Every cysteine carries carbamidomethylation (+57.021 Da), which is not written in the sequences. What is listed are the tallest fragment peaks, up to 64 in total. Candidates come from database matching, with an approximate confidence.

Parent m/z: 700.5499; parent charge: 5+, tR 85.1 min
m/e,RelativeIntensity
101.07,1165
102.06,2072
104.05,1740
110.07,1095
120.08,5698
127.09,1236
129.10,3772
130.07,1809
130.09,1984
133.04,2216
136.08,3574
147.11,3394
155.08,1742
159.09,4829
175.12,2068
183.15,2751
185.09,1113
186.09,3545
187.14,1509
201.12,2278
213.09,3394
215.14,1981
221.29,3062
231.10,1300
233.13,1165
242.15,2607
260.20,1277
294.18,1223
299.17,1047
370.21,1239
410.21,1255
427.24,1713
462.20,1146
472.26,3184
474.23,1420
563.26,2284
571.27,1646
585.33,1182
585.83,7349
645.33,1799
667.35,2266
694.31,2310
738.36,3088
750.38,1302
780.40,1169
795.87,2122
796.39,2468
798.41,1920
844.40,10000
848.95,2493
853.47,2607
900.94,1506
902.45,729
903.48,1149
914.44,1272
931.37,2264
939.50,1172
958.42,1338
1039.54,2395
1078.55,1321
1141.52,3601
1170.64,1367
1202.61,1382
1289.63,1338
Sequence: LQQGLAANPSGYGPLTELPDWSYADGRPAPPMK at M+1
Match confidence: 85%
Modified residues: none
Chemical formula: C157H237N41O48S
Theoretical neutral mass: 3496.7085 Da
Matched intensity: 43%
Backbone bonds with an ion: 13 of 32
Neutral mass: 3497.713 Da (M+1 peak)
Order not fixed by the main ion series: L1-Q2, L5-E17, A24-D25, G26-A29, P30-M32
Peak annotations: y15++ at 844.40, Imm-W at 159.09, y1-H2O at 129.10, Imm-Y at 136.08, y1 at 147.11, y4 at 472.26, y13++ at 738.36, b2 at 242.15, y8 at 853.47, y10 at 1039.54, y15+++ at 563.26, y14++ at 795.87, Imm-E at 102.06, y1-NH3 at 130.09, y12++ at 645.33, Imm-M at 104.05, b4 at 427.24, y16++ at 900.94, y11 at 1202.61, y12 at 1289.63, b4-NH3 at 410.21, b3 at 370.21, Imm-Q at 101.07, internal-QGL at 299.17

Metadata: Sample: Homo sapiens. Peptides were generated by digestion with trypsin. The fragmentation method was HCD.